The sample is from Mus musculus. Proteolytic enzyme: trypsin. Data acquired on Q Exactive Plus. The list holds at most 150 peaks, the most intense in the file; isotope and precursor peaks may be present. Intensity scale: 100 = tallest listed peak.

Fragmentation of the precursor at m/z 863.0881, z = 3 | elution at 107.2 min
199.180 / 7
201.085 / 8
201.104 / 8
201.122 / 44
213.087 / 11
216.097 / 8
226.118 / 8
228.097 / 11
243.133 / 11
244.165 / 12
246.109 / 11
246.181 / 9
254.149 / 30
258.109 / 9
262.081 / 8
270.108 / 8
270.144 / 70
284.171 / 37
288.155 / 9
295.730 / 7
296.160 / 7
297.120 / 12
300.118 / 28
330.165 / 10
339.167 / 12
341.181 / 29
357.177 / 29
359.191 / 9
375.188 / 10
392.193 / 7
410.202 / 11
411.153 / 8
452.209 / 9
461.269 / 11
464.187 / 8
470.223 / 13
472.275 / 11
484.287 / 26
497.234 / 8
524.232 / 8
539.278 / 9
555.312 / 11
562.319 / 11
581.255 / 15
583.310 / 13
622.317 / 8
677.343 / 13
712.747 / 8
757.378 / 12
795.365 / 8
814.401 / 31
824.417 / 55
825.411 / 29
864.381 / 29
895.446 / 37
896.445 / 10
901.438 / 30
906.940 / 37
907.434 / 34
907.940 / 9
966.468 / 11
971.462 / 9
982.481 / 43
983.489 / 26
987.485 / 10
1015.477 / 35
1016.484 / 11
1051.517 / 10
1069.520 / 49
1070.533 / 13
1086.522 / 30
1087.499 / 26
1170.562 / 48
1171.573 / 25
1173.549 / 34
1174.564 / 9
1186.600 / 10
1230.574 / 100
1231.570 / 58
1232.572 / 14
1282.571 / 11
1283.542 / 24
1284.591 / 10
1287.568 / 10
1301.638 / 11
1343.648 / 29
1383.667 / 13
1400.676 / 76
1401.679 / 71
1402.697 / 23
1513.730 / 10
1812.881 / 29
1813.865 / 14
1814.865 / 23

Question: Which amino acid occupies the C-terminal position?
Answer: Lysine (K).

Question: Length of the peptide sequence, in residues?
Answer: The peptide has 26 residues.

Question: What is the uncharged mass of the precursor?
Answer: A neutral mass of 2586.242 Da follows from (m/z − 1.00728) × 3.

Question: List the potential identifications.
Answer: SSLSASLEPDSLGLGSANSSQDSLHK
Confidence in the match: almost certain

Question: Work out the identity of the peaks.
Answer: int SL (201.122), int PD (213.087), int SQ (216.097), int SAS-H2O (228.097), int LE (243.133), int SAS (246.109), b3-H2O (270.144), y2 (284.171), b3 (288.155), int PDS (300.118), int SLE (330.165), b4-H2O (357.177), int SLSA (359.191), b4 (375.188), int PDSLG (470.223), y4 (484.287), int PDSLGL (583.310), y15++ (757.378), y7 (814.401), y8 (901.438), y18++ (906.940), y18++ iso1 (907.434), y18++ iso2 (907.940), y19++ (971.462), y9 (1015.477), y9 iso1 (1016.484), y10 (1086.522), y11 (1173.549), y12 (1230.574), y12 iso1 (1231.570), y12 iso2 (1232.572), y13 (1343.648), y14-NH3 (1383.667), y14 (1400.676), y14 iso1 (1401.679), y18 (1812.881)

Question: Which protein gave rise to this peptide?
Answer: Liprin-alpha-2 (Ppfia2, Q8BSS9), residues 798 to 823.

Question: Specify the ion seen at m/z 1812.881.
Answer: m/z 1812.881, ion y18, the last 18 residues (PDSLGLGSANSSQDSLHK), charge 1+.